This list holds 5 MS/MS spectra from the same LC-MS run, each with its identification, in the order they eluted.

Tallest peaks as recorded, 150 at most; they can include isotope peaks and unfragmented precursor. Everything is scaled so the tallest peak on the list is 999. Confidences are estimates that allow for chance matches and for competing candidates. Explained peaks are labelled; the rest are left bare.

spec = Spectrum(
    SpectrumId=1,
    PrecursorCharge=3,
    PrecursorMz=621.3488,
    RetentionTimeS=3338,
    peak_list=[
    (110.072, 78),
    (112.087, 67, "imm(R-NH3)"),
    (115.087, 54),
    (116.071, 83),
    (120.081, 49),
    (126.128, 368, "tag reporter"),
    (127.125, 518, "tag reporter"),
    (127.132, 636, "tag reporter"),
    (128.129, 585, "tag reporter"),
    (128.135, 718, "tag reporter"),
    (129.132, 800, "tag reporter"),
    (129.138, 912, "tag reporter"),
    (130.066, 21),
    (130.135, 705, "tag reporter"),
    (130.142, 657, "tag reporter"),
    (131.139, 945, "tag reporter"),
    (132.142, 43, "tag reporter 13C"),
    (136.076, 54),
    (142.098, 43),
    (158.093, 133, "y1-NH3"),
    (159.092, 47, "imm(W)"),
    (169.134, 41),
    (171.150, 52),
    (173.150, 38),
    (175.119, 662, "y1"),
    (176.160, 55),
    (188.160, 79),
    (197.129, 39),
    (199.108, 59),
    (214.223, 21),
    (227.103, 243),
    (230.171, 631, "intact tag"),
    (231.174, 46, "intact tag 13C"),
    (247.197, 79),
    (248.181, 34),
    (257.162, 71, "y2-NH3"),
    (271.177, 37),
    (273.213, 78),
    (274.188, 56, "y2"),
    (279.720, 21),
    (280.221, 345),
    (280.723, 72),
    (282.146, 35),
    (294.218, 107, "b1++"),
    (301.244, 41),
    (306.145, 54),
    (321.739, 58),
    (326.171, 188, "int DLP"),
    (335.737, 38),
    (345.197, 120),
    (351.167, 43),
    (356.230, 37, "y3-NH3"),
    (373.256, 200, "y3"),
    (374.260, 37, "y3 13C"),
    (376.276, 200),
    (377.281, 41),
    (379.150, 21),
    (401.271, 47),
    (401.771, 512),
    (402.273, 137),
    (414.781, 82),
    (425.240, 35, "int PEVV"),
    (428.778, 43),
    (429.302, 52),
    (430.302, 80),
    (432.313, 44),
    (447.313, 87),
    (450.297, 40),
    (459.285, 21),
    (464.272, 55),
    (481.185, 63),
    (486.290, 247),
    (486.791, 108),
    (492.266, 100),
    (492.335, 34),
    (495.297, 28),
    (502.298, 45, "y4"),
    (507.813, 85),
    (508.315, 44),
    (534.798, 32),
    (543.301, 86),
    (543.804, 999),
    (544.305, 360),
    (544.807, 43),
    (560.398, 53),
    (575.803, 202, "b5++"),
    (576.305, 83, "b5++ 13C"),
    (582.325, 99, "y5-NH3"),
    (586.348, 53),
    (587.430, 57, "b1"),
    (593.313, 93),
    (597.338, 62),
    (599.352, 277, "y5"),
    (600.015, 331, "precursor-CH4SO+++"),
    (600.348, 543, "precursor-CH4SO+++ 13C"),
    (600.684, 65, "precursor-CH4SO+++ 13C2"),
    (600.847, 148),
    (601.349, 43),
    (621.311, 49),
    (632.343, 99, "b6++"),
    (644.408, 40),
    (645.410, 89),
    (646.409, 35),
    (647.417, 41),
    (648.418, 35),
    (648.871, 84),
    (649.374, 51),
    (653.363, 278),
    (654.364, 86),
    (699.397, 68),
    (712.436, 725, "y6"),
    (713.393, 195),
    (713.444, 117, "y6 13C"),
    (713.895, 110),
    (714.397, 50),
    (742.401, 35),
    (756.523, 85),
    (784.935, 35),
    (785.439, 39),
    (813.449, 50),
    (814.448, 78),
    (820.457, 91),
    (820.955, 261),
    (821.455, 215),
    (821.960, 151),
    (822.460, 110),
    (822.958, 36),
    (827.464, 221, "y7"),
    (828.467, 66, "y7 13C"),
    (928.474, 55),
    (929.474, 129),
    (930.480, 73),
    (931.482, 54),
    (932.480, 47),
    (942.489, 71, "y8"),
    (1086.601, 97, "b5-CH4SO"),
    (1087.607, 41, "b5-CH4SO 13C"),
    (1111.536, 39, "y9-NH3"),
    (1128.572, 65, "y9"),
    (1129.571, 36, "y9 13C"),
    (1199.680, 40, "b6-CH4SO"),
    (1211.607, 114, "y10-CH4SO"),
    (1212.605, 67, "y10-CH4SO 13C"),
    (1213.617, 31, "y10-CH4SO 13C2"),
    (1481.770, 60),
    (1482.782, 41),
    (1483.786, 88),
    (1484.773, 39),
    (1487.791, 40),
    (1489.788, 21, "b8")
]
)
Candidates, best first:
1. (+229.16)-K(+229.16)M(+15.99)WDDLPEVVR	99%
Error: +3.9 ppm
Explained intensity: 58%
Order taken from the database: none

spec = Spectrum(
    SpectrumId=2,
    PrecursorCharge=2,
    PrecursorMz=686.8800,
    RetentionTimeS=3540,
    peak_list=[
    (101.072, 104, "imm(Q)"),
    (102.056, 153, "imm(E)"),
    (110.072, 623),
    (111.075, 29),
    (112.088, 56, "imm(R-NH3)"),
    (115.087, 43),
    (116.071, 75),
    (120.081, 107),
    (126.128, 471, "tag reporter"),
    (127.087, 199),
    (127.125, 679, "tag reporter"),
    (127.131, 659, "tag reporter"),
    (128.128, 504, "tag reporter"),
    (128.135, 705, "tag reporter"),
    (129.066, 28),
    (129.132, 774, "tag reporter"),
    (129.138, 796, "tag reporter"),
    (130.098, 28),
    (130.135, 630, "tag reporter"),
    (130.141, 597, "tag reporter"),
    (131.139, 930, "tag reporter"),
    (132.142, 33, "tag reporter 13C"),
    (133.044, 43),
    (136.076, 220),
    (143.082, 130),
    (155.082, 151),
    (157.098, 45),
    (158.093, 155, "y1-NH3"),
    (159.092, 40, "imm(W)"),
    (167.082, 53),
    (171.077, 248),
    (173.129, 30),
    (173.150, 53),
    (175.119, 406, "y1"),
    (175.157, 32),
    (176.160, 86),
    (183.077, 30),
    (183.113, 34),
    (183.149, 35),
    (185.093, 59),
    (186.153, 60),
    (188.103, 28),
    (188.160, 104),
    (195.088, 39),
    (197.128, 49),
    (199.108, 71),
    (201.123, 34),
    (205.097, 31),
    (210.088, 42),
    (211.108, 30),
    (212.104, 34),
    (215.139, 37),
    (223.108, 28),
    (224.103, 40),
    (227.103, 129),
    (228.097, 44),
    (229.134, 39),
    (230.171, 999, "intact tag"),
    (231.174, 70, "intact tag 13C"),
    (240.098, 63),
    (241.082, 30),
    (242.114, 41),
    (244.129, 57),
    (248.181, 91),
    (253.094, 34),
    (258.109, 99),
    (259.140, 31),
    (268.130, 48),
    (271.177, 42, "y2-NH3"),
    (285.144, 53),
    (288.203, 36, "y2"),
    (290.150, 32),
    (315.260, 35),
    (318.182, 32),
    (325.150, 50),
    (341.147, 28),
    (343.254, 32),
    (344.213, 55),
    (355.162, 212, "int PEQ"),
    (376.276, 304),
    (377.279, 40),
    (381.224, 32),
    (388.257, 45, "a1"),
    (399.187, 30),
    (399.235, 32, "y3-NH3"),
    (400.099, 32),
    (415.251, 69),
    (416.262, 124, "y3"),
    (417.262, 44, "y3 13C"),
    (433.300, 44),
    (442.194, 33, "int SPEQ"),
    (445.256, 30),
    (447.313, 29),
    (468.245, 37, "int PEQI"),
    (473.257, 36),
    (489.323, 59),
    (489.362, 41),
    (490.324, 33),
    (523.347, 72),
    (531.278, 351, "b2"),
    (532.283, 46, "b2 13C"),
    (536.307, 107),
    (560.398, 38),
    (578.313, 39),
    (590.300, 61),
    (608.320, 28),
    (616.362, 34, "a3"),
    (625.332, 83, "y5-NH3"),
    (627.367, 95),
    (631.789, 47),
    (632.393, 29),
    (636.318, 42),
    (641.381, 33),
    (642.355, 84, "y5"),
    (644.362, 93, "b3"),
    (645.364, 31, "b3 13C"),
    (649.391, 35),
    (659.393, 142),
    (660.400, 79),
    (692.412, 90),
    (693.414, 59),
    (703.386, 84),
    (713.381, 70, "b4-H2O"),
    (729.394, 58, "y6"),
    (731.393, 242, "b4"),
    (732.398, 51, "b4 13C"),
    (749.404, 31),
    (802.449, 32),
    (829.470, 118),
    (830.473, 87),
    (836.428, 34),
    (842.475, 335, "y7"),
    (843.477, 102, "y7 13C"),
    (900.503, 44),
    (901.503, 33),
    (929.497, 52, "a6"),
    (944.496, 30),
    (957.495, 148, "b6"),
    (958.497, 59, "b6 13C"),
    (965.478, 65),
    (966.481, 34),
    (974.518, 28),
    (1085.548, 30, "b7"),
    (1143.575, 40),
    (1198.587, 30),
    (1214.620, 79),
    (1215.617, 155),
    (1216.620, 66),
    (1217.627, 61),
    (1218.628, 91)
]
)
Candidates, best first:
1. (+229.16)-WDLSPEQIR	99%
Error: +7.6 ppm
Explained intensity: 62%
Order taken from the database: W1-D2, P5-E6

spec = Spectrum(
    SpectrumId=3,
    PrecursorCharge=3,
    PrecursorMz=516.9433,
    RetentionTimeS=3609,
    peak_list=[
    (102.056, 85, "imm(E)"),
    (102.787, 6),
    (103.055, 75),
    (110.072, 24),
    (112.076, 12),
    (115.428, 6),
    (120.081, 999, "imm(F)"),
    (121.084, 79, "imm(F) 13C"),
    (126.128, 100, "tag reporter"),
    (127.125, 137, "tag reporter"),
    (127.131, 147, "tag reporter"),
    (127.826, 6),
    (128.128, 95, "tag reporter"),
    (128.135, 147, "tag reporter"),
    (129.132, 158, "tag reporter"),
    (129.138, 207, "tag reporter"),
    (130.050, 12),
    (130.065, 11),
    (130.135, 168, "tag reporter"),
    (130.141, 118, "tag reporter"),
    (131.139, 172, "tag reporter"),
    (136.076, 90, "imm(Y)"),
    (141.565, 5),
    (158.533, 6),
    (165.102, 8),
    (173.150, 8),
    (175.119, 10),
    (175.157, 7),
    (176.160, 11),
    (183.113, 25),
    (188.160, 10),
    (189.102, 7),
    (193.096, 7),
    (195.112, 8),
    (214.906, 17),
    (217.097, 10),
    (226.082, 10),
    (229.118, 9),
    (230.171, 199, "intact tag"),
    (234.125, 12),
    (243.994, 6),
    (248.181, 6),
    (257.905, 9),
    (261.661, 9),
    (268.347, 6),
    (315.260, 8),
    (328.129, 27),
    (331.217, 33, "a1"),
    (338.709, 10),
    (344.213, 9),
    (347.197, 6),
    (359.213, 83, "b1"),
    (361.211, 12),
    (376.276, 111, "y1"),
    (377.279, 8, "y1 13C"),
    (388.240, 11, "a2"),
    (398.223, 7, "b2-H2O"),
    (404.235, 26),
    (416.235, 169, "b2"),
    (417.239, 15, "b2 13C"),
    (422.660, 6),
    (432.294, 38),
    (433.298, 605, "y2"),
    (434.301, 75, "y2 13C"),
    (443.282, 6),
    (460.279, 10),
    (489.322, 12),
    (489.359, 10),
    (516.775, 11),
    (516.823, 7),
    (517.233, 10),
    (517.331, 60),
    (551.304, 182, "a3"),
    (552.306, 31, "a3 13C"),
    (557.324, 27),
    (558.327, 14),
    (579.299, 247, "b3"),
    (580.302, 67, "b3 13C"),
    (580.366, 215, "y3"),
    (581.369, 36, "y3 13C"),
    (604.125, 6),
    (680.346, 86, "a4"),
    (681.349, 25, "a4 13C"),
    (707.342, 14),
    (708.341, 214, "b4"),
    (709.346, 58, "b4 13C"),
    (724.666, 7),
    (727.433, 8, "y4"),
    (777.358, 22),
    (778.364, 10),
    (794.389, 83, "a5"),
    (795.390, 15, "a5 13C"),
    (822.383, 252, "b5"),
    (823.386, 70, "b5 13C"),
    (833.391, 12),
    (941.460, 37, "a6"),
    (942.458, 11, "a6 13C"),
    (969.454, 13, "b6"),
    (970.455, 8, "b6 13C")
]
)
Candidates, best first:
1. (+229.16)-EGYENFFGK(+229.16)	99%
Error: +3.5 ppm
Explained intensity: 88%
Order taken from the database: none

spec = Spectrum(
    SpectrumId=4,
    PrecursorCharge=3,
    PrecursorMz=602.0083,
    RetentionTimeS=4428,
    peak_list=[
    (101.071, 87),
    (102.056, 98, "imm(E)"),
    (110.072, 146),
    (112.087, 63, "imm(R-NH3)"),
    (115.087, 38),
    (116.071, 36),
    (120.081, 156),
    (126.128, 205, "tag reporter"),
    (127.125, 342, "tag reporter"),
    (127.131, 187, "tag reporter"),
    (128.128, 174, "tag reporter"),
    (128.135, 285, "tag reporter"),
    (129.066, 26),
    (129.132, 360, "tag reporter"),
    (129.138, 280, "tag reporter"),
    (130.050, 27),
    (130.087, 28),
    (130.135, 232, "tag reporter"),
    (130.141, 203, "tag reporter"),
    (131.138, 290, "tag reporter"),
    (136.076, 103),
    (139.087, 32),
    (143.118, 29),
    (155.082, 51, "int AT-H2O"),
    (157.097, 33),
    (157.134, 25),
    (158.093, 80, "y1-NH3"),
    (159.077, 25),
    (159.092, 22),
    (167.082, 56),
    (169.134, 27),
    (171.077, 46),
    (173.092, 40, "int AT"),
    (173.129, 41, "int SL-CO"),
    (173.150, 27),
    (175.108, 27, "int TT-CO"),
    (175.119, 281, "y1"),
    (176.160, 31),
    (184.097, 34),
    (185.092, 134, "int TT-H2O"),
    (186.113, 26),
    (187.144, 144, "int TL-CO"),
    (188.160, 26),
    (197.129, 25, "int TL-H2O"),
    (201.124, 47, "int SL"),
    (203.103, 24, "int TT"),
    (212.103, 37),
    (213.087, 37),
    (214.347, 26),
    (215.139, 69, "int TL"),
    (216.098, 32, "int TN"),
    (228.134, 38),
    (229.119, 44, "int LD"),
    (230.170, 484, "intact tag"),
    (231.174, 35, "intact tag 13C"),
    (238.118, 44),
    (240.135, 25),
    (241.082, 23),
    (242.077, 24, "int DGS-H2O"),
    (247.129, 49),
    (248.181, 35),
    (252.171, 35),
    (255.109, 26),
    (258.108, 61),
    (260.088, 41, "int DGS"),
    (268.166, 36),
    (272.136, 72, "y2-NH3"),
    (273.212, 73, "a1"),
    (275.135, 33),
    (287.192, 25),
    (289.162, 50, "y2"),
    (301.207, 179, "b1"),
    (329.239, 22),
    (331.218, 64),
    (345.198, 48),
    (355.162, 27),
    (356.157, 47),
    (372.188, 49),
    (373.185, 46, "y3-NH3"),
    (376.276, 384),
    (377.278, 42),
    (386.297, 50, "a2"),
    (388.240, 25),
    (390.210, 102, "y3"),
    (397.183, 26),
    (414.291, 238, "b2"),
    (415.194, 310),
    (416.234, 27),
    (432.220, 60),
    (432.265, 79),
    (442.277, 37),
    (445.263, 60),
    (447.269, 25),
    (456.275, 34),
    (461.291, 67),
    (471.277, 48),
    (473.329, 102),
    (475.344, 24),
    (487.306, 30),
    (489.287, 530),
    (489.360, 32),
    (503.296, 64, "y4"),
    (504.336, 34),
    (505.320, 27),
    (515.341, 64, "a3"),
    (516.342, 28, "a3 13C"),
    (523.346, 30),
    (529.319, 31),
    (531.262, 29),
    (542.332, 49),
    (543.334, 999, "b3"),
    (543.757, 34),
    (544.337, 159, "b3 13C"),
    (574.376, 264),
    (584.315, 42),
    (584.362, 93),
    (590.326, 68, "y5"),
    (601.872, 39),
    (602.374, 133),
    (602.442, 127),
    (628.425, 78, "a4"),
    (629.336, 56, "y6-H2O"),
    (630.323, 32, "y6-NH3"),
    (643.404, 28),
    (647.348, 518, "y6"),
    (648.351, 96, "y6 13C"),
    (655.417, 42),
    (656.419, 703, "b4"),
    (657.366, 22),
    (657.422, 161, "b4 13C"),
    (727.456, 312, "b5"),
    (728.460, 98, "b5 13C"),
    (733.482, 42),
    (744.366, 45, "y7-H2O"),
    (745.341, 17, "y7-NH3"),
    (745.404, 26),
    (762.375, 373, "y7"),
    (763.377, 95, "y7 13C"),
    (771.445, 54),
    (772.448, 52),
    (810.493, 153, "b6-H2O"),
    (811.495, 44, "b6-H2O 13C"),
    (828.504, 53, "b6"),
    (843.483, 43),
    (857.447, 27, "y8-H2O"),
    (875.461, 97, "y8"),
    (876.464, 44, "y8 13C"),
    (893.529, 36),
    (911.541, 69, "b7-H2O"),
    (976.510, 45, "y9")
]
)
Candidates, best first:
1. (+229.16)-AIELATTLDGSLTNR	99%
Error: +5.0 ppm
Explained intensity: 65%
Order taken from the database: none

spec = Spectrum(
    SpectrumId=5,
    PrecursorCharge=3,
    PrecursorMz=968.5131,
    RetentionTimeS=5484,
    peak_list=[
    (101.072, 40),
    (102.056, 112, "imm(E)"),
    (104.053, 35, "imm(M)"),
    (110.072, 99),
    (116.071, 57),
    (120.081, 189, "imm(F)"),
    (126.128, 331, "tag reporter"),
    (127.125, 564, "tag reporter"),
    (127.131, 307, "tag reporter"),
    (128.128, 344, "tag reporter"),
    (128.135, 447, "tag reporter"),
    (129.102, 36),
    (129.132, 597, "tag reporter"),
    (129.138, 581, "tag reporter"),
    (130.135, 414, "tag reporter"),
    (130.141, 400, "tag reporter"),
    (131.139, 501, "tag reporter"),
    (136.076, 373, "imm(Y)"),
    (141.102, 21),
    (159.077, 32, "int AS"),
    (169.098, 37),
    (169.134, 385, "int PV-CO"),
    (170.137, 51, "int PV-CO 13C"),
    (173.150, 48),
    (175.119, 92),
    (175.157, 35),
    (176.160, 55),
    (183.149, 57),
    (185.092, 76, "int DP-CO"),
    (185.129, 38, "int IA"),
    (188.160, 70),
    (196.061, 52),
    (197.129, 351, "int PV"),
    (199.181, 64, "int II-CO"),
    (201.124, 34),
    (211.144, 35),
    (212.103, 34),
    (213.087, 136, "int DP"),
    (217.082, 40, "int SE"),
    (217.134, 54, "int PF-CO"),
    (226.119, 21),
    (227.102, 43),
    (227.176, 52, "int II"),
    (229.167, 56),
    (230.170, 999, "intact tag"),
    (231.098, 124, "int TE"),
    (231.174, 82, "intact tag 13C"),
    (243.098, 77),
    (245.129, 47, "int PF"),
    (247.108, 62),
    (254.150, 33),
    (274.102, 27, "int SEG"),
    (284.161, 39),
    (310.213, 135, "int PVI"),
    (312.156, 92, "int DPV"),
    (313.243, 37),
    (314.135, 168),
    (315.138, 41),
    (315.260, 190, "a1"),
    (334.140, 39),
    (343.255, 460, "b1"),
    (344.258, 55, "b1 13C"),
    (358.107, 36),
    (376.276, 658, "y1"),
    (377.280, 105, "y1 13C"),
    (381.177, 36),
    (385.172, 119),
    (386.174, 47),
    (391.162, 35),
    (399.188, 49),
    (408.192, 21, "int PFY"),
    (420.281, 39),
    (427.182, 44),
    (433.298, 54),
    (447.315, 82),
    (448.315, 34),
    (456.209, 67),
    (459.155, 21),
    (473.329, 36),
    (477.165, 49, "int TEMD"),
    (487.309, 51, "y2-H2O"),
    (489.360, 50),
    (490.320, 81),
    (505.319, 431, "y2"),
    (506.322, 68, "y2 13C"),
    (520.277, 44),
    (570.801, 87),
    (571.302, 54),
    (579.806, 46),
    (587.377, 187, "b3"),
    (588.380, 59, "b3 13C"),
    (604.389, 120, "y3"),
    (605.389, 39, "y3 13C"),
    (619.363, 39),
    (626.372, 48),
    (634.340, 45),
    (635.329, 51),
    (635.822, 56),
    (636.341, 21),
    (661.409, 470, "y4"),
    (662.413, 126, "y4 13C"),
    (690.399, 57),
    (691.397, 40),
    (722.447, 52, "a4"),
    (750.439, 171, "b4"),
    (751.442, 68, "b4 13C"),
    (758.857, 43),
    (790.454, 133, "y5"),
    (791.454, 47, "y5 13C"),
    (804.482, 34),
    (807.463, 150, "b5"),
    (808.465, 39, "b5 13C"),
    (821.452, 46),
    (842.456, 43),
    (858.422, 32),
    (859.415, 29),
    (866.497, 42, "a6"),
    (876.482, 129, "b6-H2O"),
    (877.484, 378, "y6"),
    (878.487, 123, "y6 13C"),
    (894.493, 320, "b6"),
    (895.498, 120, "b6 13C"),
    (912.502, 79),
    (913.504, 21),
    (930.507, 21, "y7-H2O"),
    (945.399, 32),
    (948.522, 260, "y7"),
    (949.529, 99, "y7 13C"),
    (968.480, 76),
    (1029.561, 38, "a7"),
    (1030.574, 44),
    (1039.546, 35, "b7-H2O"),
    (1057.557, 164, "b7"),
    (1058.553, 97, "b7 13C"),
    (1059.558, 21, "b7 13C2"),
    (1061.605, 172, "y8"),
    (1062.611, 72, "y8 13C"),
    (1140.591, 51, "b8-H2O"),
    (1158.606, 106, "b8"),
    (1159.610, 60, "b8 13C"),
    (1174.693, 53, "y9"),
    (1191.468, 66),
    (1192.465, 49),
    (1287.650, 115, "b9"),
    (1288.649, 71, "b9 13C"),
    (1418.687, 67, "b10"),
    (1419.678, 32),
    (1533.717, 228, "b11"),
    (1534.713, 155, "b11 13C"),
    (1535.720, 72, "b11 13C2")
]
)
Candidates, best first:
1. (+229.16)-IPFYGSYTEMDPVIIASEGVEK(+229.16)	99%
Error: +3.3 ppm
Explained intensity: 81%
Order taken from the database: P2-F3, P12-V13

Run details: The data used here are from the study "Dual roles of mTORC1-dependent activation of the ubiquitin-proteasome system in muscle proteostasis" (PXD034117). Biological source: Mus musculus. The sample: material: skeletal muscle. The protease used was trypsin. Instrument | Q Exactive HF.